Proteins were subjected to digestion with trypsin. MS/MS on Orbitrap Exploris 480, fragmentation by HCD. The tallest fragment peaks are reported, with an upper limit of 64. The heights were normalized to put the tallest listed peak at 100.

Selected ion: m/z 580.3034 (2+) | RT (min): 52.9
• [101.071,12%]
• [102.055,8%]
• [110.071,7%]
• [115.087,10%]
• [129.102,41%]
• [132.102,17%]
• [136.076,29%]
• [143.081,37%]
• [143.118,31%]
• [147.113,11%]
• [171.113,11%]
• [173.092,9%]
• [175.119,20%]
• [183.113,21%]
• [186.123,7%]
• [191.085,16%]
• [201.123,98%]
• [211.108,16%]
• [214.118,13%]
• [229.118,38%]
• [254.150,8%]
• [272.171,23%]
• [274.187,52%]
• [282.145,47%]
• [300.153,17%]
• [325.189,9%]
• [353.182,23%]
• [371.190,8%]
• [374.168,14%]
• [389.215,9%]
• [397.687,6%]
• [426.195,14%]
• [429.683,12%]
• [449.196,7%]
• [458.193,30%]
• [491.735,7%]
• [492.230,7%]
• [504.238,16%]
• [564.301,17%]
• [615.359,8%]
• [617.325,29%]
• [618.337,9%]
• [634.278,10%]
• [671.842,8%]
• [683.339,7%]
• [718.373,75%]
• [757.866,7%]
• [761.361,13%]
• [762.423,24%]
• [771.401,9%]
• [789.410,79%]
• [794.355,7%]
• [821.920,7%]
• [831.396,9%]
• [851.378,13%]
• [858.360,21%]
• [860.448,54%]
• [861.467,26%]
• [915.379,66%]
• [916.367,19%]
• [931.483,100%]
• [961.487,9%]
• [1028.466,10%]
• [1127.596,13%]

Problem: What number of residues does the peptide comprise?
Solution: The peptide has 11 residues.

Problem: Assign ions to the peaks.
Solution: 175.119 -> y1; 274.187 -> y2; 389.215 -> y3; 504.238 -> y4; 617.325 -> y5; 718.373 -> y6; 789.410 -> y7; 860.448 -> y8; 931.483 -> y9; 229.118 -> b2; 300.153 -> b3; 371.190 -> b4; 211.108 -> b2-H2O; 282.145 -> b3-H2O; 353.182 -> b4-H2O; 102.055 -> a1; 201.123 -> a2; 115.087 -> internal AA-CO; 143.081 -> internal AA; 143.118 -> internal VA-CO; 171.113 -> internal VA; 173.092 -> internal AT; 214.118 -> internal AAA

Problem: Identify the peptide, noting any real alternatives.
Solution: EVAAATLDDVR 0.99

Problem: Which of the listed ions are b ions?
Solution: b2, b3 and b4.